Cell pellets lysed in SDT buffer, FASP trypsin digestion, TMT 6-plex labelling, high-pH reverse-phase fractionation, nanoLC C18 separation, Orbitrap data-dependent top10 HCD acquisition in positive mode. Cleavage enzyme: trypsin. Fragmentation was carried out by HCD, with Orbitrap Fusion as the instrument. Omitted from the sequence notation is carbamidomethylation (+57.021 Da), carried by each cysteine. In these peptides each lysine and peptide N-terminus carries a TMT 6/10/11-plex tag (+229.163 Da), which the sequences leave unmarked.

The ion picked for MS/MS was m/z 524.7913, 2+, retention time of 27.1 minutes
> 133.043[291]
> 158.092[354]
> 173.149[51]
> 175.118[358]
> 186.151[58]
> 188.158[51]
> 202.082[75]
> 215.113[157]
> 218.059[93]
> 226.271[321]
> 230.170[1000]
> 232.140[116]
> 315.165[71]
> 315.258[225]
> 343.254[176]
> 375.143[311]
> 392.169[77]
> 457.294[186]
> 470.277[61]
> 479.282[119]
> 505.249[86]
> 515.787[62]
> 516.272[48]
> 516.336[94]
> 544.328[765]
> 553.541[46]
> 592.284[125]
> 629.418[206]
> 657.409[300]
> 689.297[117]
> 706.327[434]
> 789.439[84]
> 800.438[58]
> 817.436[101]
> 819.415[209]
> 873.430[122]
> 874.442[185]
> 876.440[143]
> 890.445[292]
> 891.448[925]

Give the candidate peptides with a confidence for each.
  INSICGR (confidence 99%)

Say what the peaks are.
immonium C(cam)	133.043
y1-NH3	158.092
y1	175.118
internal-NS	202.082
y2-NH3	215.113
internal-CG	218.059
cleaved tag	230.170
y2	232.140
internal-NSI	315.165
a1	315.258
b1	343.254
y3-NH3	375.143
y3	392.169
b2	457.294
y4	505.249
precursor-H2O^2	515.787
precursor-NH3^2	516.272
a3	516.336
b3	544.328
y5	592.284
a4	629.418
b4	657.409
y6-NH3	689.297
y6	706.327
b5	817.436

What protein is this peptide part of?
Mediator of RNA polymerase II transcription subunit 23 (MED23, Q9ULK4), residues 218 to 224.

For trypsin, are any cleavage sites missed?
It has none.

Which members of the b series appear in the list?
b1, b2, b3, b4 and b5.

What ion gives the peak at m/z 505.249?
m/z 505.249 is identified as y4, representing the last 4 residues (ICGR), charge 1+.